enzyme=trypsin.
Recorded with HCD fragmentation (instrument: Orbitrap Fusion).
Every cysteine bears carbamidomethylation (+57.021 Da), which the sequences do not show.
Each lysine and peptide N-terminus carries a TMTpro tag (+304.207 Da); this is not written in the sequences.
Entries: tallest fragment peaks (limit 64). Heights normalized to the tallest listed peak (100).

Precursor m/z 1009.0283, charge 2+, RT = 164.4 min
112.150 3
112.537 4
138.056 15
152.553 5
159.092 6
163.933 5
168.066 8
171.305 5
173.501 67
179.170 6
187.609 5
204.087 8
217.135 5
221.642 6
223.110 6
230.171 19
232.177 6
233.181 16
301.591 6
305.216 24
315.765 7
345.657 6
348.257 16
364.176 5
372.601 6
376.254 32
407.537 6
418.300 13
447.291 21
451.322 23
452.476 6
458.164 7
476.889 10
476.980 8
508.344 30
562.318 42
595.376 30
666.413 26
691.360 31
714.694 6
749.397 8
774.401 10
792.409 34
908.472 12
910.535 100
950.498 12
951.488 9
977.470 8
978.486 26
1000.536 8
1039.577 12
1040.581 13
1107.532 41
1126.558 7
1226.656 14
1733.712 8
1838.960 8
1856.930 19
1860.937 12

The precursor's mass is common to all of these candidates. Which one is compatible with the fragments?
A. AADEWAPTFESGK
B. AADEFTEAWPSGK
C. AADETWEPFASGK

C, that is, AADETWEPFASGK.

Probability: 0.99
Peak identities: 451.322 y1; 508.344 y2; 595.376 y3; 666.413 y4; 910.535 y6; 1039.577 y7; 376.254 b1; 447.291 b2; 562.318 b3; 691.360 b4; 792.409 b5; 978.486 b6; 1107.532 b7; 774.401 b5-H2O; 348.257 a1; 950.498 a6; 159.092 imm(W); 305.216 whole tag; 1040.581 y7 13C